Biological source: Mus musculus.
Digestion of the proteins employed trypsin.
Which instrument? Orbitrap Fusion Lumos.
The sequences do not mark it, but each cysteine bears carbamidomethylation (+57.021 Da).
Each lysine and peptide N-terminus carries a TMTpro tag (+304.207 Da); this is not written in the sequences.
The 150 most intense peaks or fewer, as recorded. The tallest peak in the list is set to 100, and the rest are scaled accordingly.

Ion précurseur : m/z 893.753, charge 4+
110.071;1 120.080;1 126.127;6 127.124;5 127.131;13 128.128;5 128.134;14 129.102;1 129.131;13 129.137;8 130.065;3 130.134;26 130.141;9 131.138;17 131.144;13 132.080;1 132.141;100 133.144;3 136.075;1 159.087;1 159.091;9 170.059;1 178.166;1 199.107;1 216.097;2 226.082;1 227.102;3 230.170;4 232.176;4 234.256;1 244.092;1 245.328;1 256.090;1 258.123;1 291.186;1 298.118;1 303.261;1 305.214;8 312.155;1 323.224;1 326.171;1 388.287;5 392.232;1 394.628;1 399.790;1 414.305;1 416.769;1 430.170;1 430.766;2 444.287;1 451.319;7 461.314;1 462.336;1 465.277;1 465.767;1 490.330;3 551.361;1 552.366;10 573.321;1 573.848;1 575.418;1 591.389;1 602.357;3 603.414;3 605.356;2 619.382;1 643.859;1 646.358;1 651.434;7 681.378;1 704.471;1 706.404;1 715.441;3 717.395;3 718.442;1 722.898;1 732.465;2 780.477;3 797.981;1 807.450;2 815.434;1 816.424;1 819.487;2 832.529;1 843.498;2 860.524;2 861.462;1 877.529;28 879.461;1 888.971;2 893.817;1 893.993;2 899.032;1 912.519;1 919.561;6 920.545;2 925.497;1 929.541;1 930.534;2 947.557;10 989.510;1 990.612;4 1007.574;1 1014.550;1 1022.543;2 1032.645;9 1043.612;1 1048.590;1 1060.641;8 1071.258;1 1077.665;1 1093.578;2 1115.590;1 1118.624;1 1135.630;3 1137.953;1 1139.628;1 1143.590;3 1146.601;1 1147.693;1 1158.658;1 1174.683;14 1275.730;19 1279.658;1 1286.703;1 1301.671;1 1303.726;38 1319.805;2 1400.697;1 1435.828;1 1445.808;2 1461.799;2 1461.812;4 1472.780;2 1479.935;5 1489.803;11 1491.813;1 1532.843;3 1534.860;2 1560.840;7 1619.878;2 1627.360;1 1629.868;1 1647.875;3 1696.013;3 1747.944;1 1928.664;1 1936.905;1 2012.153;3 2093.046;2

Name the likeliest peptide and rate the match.
RSALQSINEWASQTTDGKLPEVTK [very high, 99%]

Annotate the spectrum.
y1 (451.319) | y2 (552.366) | y3 (651.434) | y4 (780.477) | y5 (877.529) | y6 (990.612) | y8 (1479.935) | y9(2+) (797.981) | y10 (1696.013) | y11(2+) (899.032) | y13 (2012.153) | b1 (461.314) | b3 (619.382) | b4 (732.465) | b5 (860.524) | b5(2+) (430.766) | b6 (947.557) | b7 (1060.641) | b8 (1174.683) | b9 (1303.726) | b10 (1489.803) | b11 (1560.840) | b12 (1647.875) | b15(2+) (989.510) | b16 (2093.046) | b18(3+) (861.462) | b3-NH3 (602.357) | b4-NH3 (715.441) | b5-NH3 (843.498) | b6-H2O (929.541) | b6-NH3 (930.534) | b6-H2O(2+) (465.277) | b6-NH3(2+) (465.767) | b7-NH3 (1043.612) | b9-NH3 (1286.703) | b9-NH3(2+) (643.859) | b10-NH3 (1472.780) | b12-H2O (1629.868) | b12-H2O(2+) (815.434) | b13-H2O(2+) (879.461) | a3 (591.389) | a4 (704.471) | a5 (832.529) | a6 (919.561) | a7 (1032.645) | a9 (1275.730) | a10 (1461.812) | a11 (1532.843) | a12 (1619.878) | int. PE-CO (199.107) | int. QS (216.097) | int. NE-H2O (226.082) | int. PE (227.102) | int. NE (244.092) | int. WA (258.123) | int. PEV (326.171) | int. NEW (430.170) | int. GK-CO (462.336) | int. GK (490.330) | int. GKL (603.414) | int. DGK (605.356) | int. TDGK (706.404) | int. DGKL (718.442) | imm. W (159.091) | tag ion (305.214) | tag reporter (126.127) | tag reporter (127.124) | tag reporter (127.131) | tag reporter (128.128) | tag reporter (128.134) | tag reporter (129.131) | tag reporter (129.137) | tag reporter (130.134) | tag reporter (130.141) | tag reporter (131.138) | tag reporter (131.144) | tag reporter (132.141) | tag reporter (133.144)

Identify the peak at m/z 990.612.
m/z 990.612 is identified as y6, representing the last 6 residues (LPEVTK), charge 1+.

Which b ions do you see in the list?
b1, b3, b4, b5, b6, b7, b8, b9, b10, b11, b12, b15, b16 and b18.